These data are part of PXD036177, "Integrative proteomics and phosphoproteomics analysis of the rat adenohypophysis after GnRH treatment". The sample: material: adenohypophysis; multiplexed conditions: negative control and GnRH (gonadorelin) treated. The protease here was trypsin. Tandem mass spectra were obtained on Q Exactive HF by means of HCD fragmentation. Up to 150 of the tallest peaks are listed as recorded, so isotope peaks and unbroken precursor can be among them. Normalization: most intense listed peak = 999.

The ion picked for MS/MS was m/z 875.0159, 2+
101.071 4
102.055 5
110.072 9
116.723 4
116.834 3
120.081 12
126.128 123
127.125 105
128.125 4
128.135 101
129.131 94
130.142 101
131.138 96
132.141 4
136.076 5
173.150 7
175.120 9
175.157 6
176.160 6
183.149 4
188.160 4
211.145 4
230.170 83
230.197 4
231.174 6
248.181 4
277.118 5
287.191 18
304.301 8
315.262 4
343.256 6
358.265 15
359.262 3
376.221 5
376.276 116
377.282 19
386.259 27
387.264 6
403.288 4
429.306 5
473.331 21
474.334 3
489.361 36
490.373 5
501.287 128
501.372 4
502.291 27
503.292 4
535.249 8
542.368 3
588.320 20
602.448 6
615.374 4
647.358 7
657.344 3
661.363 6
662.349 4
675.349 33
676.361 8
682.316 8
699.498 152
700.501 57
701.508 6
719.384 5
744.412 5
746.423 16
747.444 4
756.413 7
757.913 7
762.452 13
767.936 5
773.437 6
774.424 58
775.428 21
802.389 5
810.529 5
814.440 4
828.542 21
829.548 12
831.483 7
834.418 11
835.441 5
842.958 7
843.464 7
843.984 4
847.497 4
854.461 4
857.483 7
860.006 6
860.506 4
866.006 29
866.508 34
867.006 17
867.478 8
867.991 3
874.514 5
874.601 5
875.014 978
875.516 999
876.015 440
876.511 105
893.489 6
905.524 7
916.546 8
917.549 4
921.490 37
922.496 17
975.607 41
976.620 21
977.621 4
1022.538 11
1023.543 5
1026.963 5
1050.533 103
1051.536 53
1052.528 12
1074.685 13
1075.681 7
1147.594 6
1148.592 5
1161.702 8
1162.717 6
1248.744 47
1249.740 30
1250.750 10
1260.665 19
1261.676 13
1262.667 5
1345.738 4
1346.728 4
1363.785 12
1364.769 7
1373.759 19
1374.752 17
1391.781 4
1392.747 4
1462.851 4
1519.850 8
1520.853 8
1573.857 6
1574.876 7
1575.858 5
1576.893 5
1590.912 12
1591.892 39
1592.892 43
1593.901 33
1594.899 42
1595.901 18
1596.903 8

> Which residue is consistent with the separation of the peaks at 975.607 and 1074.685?
The separation is 99.078, consistent with valine (V) at residue mass 99.068.

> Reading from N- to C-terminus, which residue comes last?
Lysine, K.

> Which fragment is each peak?
| m/z | ion |
|---|---|
| 376.276 | y1 |
| 489.361 | y2 |
| 602.448 | y3 |
| 699.498 | y4 |
| 828.542 | y5 |
| 975.607 | y6 |
| 1074.685 | y7 |
| 1161.702 | y8 |
| 1248.744 | y9 |
| 1363.785 | y10 |
| 1462.851 | y11 |
| 287.191 | b1 |
| 386.259 | b2 |
| 501.287 | b3 |
| 588.320 | b4 |
| 675.349 | b5 |
| 774.424 | b6 |
| 921.490 | b7 |
| 1050.533 | b8 |
| 1147.594 | b9 |
| 1260.665 | b10 |
| 1373.759 | b11 |
| 810.529 | y5-H2O |
| 1345.738 | y10-H2O |
| 1346.728 | y10-NH3 |
| 657.344 | b5-H2O |
| 756.413 | b6-H2O |
| 358.265 | a2 |
| 647.358 | a5 |
| 746.423 | a6 |
| 893.489 | a7 |
| 1022.538 | a8 |
| 866.006 | parent-H2O^2 |
| 866.508 | parent-NH3^2 |
| 875.014 | parent^2 |
| 183.149 | internal PL-CO |
| 211.145 | internal PL |
| 277.118 | internal FE |
| 102.055 | imm(E) |
| 120.081 | imm(F) |
| 230.170 | tag ion |
| 126.128 | reporter ion |
| 127.125 | reporter ion |
| 128.125 | reporter ion |
| 128.135 | reporter ion |
| 129.131 | reporter ion |
| 130.142 | reporter ion |
| 131.138 | reporter ion |
| 132.141 | reporter ion iso1 |
| 231.174 | tag ion iso1 |
| 377.282 | y1 iso1 |
| 387.264 | b2 iso1 |
| 502.291 | b3 iso1 |
| 503.292 | b3 iso2 |
| 700.501 | y4 iso1 |
| 701.508 | y4 iso2 |
| 775.428 | b6 iso1 |
| 829.548 | y5 iso1 |
| 867.006 | parent-NH3^2 iso1 |
| 875.516 | parent^2 iso1 |
| 876.015 | parent^2 iso2 |
| 876.511 | parent^2 iso3 |
| 922.496 | b7 iso1 |
| 1023.543 | a8 iso1 |
| 1051.536 | b8 iso1 |
| 1075.681 | y7 iso1 |
| 1148.592 | b9 iso1 |
| 1249.740 | y9 iso1 |
| 1250.750 | y9 iso2 |
| 1261.676 | b10 iso1 |
| 1374.752 | b11 iso1 |

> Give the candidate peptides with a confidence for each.
[TMT6plex]-GVDSSVFEPLLK[TMT6plex] (very high)